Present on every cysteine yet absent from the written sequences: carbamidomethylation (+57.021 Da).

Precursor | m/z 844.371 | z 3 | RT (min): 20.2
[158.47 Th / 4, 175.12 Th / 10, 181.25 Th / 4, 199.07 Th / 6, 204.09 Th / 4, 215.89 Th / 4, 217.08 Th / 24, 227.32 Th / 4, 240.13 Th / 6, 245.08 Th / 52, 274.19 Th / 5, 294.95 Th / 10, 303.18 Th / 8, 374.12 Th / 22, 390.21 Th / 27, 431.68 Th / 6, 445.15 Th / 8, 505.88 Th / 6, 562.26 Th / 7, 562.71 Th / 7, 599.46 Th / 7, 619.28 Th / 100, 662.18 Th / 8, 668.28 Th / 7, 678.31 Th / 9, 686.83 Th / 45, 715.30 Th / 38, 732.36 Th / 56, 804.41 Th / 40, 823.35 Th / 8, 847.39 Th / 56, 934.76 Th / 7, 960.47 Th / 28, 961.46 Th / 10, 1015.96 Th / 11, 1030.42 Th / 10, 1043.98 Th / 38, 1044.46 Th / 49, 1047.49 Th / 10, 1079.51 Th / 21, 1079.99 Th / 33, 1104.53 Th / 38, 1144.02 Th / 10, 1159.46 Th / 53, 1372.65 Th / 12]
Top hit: DEEAGGRPAM(+15.99)EPGNGSLDLGGDSAGR
Conf.: 0.99
Calculated monoisotopic mass: 2530.0990 Da; Matched intensity: 71%; Bond coverage: 16 of 25; Order not fixed by the main ion series: D1-E2, G5-R7, P8-M10, P12-N14, G21-D22, A24-G25
Assignments:
* 175.12 = y1
* 217.08 = a2
* 245.08 = b2
* 303.18 = y3
* 374.12 = b3
* 390.21 = y4
* 445.15 = b4
* 562.26 = y6
* 619.28 = y7
* 678.31 = y15-NH3++
* 686.83 = y15++
* 715.30 = b7
* 732.36 = y8
* 847.39 = y9
* 960.47 = y10
* 1030.42 = b10
* 1043.98 = y22++
* 1047.49 = y11
* 1104.53 = y12
* 1144.02 = y24++
* 1159.46 = b11
* 1372.65 = y15

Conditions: Species of origin: Homo sapiens. Protein amino groups acetylated, ubiquitin removed by USP2 catalytic core, freed lysine amines chemically tagged; ubiquitinated peptides isolated by COFRADIC fractionation; LC-MS/MS on Q Exactive. Fragmentation was carried out by HCD.